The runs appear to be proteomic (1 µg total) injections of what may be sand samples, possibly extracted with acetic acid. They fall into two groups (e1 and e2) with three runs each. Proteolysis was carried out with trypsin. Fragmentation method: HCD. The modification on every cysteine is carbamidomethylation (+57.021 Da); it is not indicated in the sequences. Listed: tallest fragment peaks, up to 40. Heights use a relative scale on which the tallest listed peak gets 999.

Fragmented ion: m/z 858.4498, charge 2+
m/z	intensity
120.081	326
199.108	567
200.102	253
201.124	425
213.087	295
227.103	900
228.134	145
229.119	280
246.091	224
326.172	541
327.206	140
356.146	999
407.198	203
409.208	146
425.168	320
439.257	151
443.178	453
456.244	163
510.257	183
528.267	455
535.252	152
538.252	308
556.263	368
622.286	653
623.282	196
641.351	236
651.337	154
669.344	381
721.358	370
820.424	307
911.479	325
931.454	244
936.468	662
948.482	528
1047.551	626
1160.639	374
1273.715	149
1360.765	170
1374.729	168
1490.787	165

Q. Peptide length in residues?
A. A total of 15 residues.

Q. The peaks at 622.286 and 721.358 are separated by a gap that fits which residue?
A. Taking the difference yields 99.072, in agreement with valine (V), residue mass 99.068.

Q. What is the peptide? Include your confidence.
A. PEESLLVQVVSQMEK - 0.99

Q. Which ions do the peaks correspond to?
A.
| m/z | ion |
|---|---|
| 407.198 | y3+ |
| 535.252 | y4+ |
| 622.286 | y5+ |
| 721.358 | y6+ |
| 820.424 | y7+ |
| 948.482 | y8+ |
| 1047.551 | y9+ |
| 1160.639 | y10+ |
| 1273.715 | y11+ |
| 1360.765 | y12+ |
| 227.103 | b2+ |
| 356.146 | b3+ |
| 443.178 | b4+ |
| 556.263 | b5+ |
| 669.344 | b6+ |
| 931.454 | y8-NH3+ |
| 425.168 | b4-H2O+ |
| 538.252 | b5-H2O+ |
| 651.337 | b6-H2O+ |
| 199.108 | a2+ |
| 528.267 | a5+ |
| 641.351 | a6+ |
| 201.124 | SL internal |
| 228.134 | VQ internal |

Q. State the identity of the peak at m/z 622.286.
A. The ion at m/z 622.286 is y5+, corresponding to the last 5 residues (SQMEK), charge 1+.

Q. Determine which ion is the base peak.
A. At m/z 356.146: b3+, corresponding to the first 3 residues (PEE), charge 1+.

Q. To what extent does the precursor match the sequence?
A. m/z calculated: 858.4478. Resulting error: +2.3 ppm.

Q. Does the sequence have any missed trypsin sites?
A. No missed sites.